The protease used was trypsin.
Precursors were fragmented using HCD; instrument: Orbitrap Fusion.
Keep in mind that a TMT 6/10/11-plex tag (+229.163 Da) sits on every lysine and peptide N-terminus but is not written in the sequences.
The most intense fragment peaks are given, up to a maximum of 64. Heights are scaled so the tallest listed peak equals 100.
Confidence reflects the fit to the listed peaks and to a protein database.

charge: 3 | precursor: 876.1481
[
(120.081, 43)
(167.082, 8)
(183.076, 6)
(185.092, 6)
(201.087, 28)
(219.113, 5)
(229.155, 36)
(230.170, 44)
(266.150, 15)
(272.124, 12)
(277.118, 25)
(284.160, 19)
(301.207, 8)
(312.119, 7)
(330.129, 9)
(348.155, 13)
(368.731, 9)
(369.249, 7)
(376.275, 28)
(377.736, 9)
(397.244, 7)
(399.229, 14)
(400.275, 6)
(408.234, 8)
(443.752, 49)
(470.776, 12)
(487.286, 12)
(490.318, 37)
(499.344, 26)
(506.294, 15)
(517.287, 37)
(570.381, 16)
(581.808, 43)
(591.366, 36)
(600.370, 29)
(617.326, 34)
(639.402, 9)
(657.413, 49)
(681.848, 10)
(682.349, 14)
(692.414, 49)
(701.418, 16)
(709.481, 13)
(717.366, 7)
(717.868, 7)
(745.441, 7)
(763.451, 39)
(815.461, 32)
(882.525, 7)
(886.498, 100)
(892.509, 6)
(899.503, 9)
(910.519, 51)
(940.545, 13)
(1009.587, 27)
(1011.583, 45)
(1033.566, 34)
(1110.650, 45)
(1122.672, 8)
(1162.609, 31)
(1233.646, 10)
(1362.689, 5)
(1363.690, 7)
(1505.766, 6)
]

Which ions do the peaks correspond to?
376.275 = y1 +K, 490.318 = y2 +N, 591.366 = y3 +T, 692.414 = y4 +T, 763.451 = y5 +A, 910.519 = y6 +F, 1009.587 = y7 +V, 1122.672 = y8 +I, 301.207 = b1 +A, 487.286 = b2 +W, 600.370 = b3 +I, 701.418 = b4 +T, 815.461 = b5 +N, 886.498 = b6 +A, 1033.566 = b7 +F, 1162.609 = b8 +E, 1233.646 = b9 +A, 1362.689 = b10 +E, 745.441 = y5-18, 892.509 = y6-18, 183.076 = internal EA-18, 201.087 = internal EA, 219.113 = internal AF, 272.124 = internal AEA, 277.118 = internal FE, 312.119 = internal EAE-18, 330.129 = internal EAE, 348.155 = internal AFE, 120.081 = immonium F, 230.170 = intact tag, 1363.690 = b10 M+1

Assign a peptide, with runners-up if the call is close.
AWITNAFEAEAAIVFATTNK
Assignment confidence: near certain
Other possibilities: none close

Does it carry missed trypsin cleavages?
None were missed.

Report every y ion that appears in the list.
y1, y2, y3, y4, y5, y6, y7 and y8.

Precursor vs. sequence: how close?
We calculate m/z 876.1476, so the error is +0.6 ppm.

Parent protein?
Short-chain specific acyl-CoA dehydrogenase, mitochondrial (Arc42, Q9VDT1), residues 177 to 196.